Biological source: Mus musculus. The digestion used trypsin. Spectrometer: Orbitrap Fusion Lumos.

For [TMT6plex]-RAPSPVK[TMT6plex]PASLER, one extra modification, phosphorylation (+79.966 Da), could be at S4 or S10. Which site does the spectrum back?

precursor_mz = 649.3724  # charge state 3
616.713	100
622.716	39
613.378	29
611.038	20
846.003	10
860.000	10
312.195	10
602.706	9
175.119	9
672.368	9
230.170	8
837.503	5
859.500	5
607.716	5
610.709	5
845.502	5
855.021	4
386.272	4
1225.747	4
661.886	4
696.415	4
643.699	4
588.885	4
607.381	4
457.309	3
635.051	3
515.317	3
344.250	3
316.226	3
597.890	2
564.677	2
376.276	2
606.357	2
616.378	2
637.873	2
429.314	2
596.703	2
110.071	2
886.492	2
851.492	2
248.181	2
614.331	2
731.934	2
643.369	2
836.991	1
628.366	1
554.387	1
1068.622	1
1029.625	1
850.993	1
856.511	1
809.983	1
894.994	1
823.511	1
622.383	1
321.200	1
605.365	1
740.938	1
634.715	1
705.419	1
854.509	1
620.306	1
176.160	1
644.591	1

Assigned site S4: [TMT6plex]-RAPS[Phospho]PVK[TMT6plex]PASLER. It is S4, and not S10, that fits y9++ at 613.378, y6+ at 672.368 and y9+ at 1225.747.

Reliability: 0.99
Fragment assignments: 175.119 y1+ | 230.170 cleaved tag | 312.195 b4-H3PO4++ | 386.272 b1+ | 429.314 a2+ | 457.309 b2+ | 515.317 y7++ | 554.387 PVK[TMT6plex] internal | 588.885 b7-H3PO4++ | 613.378 y9++ | 616.713 precursor-H3PO4+++ | 637.873 b7++ | 643.369 precursor-H2O+++ | 643.699 precursor-NH3+++ | 672.368 y6+ | 696.415 y11-H3PO4++ | 731.934 y12-H3PO4++ | 837.503 b12-H3PO4++ | 886.492 b12++ | 1029.625 y7+ | 1225.747 y9+